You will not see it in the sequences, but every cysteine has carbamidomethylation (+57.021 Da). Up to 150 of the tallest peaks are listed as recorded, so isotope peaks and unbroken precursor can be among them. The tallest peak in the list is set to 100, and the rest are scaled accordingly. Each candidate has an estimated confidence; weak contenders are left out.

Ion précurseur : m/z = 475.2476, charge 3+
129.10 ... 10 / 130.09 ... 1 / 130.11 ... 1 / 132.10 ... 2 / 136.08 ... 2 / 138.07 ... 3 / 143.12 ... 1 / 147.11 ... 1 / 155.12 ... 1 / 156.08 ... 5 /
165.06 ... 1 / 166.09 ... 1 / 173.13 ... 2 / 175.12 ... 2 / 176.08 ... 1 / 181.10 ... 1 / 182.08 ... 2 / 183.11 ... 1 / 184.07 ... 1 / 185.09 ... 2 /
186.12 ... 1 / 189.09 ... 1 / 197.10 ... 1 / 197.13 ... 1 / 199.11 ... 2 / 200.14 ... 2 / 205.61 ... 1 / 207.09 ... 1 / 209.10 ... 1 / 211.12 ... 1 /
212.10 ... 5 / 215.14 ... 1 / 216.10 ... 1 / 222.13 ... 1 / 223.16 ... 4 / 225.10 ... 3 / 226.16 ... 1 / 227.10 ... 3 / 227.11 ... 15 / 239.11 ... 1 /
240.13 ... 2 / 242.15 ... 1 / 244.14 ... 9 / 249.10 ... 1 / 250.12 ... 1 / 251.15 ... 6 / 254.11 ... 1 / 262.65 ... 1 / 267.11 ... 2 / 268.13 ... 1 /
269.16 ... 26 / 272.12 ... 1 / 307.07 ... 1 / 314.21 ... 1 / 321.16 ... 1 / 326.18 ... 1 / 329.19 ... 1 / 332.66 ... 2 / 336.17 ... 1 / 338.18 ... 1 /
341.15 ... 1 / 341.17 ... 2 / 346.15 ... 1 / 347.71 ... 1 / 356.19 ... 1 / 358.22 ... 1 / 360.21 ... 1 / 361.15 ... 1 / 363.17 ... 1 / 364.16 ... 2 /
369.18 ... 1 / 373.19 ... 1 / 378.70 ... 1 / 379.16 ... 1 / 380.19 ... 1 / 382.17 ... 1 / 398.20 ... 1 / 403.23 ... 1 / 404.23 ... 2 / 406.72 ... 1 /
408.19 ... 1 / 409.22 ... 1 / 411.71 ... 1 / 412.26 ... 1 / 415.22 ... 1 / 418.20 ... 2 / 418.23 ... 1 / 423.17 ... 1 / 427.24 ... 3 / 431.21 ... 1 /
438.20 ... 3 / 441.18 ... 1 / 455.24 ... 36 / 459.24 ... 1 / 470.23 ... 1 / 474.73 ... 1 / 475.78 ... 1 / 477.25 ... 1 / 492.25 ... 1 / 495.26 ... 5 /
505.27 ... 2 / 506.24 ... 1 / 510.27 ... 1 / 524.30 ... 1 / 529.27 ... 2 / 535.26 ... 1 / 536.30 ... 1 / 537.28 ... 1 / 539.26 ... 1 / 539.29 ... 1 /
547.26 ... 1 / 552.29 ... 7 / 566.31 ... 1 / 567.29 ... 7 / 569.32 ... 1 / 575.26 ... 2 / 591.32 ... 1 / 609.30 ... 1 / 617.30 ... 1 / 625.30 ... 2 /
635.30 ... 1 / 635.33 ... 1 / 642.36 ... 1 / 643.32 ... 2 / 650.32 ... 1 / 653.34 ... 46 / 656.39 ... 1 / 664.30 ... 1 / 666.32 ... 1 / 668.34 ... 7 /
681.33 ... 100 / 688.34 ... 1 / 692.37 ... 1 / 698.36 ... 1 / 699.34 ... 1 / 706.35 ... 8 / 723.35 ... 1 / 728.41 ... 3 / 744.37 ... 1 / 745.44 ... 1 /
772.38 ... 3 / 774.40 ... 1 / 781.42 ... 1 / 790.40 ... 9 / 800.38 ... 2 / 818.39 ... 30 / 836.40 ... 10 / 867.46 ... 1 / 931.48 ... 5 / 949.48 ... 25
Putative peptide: REDKNLTGTARY
Posterior probability: 90%
Modifications: none
Monoisotopic mass: 1422.7215 Da
Explained intensity: 6%
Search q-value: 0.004
Taxon: Caenorhabditis elegans
Precursor neutral mass: 1422.721 Da
Residues whose order the peaks leave open: R1-K4
Peak labels:
668.34  y6
567.29  y5
136.08  imm Y
643.32  b5
182.08  y1
529.27  b4
625.30  b5-H2O
781.42  y7
510.27  y4
492.25  y4-H2O
378.70  b6²⁺
650.32  y6-H2O
409.22  y3
338.18  y2
321.16  y2-NH3

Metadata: Species of origin: Caenorhabditis elegans. The sample: strain: syp-4::ha(ie29); gfp::cosa-1(meIs8); genotype: HA-tagged SYP-4, GFP-tagged COSA-1; material: meiotic nuclei from germline; time: young adult (48 hours after L1); medium: peptone-enriched nematode growth medium with E. coli OP50; treatment: bait: anti-HA antibody (SYP-4::HA); extract: anti-HA immunoprecipitation, in-gel digestion. Proteins were proteolysed with chymotrypsin.